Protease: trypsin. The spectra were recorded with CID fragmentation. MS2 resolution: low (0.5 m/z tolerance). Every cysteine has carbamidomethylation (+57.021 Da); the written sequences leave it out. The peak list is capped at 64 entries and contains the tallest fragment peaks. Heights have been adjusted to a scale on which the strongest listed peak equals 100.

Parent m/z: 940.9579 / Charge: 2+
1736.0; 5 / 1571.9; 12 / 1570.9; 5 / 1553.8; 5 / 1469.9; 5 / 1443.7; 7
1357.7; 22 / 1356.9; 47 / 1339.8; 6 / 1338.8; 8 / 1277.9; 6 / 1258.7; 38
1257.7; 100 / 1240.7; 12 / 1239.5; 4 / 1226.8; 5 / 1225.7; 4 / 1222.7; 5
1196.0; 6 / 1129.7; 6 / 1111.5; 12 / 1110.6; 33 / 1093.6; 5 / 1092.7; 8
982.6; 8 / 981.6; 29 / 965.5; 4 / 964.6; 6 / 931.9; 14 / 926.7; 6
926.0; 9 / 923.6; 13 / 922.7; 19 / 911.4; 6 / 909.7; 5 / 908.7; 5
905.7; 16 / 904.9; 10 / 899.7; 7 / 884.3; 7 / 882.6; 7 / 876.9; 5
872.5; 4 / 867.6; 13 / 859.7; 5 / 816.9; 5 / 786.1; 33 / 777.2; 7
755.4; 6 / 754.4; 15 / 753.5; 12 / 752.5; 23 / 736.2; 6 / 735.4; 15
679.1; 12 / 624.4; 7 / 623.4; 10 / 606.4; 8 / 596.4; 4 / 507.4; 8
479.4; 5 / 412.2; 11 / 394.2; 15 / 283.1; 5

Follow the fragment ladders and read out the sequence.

The precursor at m/z 940.9579, charge 2+, has a neutral mass of 1879.901 Da.

Series: y; read from: C-terminus; start: water plus a proton (19.018):
y ion 623.4: +604.4 = an unresolved gap
y ion 752.5: +129.1 = E
y ion 867.6: +115.1 = D
y ion 981.6: +114.0 = N
y ion 1110.6: +129.0 = E
y ion 1257.7: +147.1 = F
y ion 1356.9: +99.2 = V
y ion 1469.9: +113.0 = L/I
y ion 1570.9: +101.0 = T
Spacing between the final y ion and MH+: 310.0 = a gap that could be F + Y, or M(+15.99) + Y

b ions: N-terminus first, starting mass one proton (1.007):
b ion 412.2: +411.2 = an unresolved gap
b ion 624.4: +212.2 = a gap that could be D + P, or L/I + V
b ion 1129.7: +505.3 = an unresolved gap
b ion 1443.7: +314.0 = a gap that could be K/Q + W
b ion 1571.9: +128.2 = K/Q
Difference between MH+ less water and the last b ion: 291.0 = a gap that could be C(+57.02) + M, or K/Q + Y

From b 1443.7, y 623.4 and the neutral mass: 185.2 = a gap that could be A + N, or G + K/Q

Together the steps give (310.0 Da)TLVFENDE(185.2 Da)(K/Q)(291.0 Da), with each open stretch written as its mass. I and L are not distinguished.

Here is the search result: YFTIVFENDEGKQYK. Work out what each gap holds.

- YF: calculated 310.132, observed 310.0
- GK: calculated 185.116, observed 185.2
- YK: calculated 291.158, observed 291.0
Whole peptide: calculated 1879.899 Da, measured 1879.901.

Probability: 99%
Fragment ions:
ion	m/z
y_5	623.4
y_6	752.5
y_7	867.6
y_8	981.6
y_9	1110.6
y_10	1257.7
y_11	1356.9
y_11 2+	679.1
y_12	1469.9
y_13	1570.9
y_13 2+	786.1
b_3	412.2
b_5	624.4
b_9	1129.7
b_12	1443.7
b_13	1571.9
y_8-NH3	964.6
y_9-H2O	1092.7
y_11-H2O	1338.8
b_3-H2O	394.2
b_4-H2O	507.4
b_7-H2O	882.6
a_5	596.4
a_7	872.5
y_12 2+ or y_6-NH3	735.4
b_10-H2O or y_10-NH3	1240.7
precursor-H2O 2+	931.9
y_8-NH3 M+1	965.5
y_8 M+1	982.6
y_9 M+1	1111.5
y_11 M+1	1357.7